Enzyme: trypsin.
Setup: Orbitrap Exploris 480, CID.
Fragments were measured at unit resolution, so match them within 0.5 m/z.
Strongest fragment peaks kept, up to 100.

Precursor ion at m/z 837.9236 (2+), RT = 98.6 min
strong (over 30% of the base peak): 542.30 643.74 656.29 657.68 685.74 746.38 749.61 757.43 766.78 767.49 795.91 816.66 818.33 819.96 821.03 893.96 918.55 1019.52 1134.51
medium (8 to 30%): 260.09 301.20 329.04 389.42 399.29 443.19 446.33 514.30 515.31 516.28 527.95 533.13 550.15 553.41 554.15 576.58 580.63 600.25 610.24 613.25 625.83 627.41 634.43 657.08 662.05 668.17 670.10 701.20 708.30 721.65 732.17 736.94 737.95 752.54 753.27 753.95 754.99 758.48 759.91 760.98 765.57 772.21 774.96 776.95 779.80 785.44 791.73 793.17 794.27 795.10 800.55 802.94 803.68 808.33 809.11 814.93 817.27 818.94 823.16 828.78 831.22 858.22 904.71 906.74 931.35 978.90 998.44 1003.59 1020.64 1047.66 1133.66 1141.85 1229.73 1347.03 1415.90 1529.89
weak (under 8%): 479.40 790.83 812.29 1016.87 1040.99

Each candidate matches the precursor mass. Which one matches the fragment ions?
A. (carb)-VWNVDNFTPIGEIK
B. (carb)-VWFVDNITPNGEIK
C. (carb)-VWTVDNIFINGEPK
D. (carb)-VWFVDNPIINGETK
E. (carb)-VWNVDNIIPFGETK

A
How many b and y ions match? 17 for A, 11 for B, 6 for C, 4 for D and 9 for E.

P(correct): 0.90
Peak labels:
* 260.09 = y(2)
* 389.42 = y(3)
* 446.33 = y(4)
* 656.29 = y(6)
* 757.43 = y(7)
* 904.71 = y(8)
* 1133.66 = y(10)
* 766.78 = y(13) 2+
* 329.04 = b(2)
* 443.19 = b(3)
* 542.30 = b(4)
* 918.55 = b(7)
* 1019.52 = b(8)
* 1229.73 = b(10)
* 753.27 = b(6)-H2O
* 301.20 = a(2)
* 514.30 = a(4)
* 758.48 = y(7) iso1
* 1020.64 = b(8) iso1